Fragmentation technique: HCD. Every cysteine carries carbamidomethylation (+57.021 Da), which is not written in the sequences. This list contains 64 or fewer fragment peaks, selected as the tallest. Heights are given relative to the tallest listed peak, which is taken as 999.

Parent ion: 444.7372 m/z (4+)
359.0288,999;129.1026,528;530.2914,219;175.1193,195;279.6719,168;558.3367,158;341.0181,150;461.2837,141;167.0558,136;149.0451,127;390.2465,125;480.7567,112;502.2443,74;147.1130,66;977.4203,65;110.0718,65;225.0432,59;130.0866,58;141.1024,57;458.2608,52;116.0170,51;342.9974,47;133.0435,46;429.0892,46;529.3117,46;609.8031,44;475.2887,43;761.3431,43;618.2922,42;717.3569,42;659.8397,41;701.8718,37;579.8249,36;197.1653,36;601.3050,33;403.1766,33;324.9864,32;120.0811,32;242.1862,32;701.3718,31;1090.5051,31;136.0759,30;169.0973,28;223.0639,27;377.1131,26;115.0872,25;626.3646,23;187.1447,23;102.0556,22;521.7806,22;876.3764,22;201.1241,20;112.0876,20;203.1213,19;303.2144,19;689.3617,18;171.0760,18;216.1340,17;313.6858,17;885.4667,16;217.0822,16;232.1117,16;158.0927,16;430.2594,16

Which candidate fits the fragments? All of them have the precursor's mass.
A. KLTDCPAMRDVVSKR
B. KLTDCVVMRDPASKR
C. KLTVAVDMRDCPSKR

KLTDCVVMRDPASKR, labeled B.

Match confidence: very high
Fragment matches:
imm(R-NH3) 112.0876
imm(C(cam)) 133.0435
y1-NH3 158.0927
y1 175.1193
b2 242.1862
y5^2 279.6719
y2 303.2144
int TDC 377.1131
y3 390.2465
int MRD 403.1766
b4 458.2608
y4 461.2837
y8^2 480.7567
int VMRD 502.2443
y9-NH3^2 521.7806
y9^2 530.2914
y5 558.3367
y10^2 579.8249
b10^2 609.8031
b5 618.2922
y11^2 659.8397
a6 689.3617
b6 717.3569